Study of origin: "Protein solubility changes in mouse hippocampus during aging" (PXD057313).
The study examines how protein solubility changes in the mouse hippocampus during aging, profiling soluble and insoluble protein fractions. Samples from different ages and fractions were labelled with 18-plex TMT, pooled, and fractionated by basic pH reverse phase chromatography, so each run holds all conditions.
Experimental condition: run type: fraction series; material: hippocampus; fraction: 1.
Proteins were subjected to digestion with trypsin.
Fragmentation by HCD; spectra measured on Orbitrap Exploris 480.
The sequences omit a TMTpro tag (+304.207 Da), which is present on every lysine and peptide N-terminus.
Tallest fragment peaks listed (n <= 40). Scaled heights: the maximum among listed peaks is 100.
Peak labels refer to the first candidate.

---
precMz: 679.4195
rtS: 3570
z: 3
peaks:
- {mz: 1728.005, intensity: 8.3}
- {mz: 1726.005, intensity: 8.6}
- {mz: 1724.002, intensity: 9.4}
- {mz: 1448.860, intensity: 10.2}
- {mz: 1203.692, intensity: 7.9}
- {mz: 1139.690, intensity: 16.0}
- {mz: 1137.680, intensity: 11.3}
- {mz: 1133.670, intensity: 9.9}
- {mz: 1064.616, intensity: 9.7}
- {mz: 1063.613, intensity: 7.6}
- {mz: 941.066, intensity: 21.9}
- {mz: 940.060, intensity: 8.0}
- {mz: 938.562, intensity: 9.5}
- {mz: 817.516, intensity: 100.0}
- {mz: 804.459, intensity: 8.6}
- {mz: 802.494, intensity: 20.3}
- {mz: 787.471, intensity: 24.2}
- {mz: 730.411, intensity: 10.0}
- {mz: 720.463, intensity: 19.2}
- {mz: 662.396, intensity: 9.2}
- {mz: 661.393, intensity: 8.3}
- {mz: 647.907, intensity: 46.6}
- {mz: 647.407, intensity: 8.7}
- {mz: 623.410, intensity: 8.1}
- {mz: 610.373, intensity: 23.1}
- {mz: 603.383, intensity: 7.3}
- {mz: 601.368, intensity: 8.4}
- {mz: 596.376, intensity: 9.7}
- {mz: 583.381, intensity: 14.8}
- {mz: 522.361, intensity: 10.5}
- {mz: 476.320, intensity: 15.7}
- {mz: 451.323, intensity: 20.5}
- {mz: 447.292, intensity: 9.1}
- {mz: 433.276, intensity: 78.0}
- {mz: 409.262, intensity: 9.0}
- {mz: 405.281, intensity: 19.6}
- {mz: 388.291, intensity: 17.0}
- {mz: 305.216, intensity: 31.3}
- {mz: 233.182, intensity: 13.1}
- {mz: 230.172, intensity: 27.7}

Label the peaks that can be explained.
{"y5": 817.52, "b1": 433.28, "intact tag": 305.22, "internal-PAEGK": 787.47, "b6++": 610.37, "y1": 451.32, "y10++": 802.49, "a1": 405.28, "y4": 720.46, "y2": 522.36, "b4": 730.41, "y5++": 409.26, "b3": 601.37, "y3": 623.41}

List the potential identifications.
QPAEGKPPTAK
Confidence in the match: almost certain, 99%

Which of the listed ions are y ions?
y1, y2, y3, y4, y5 and y10.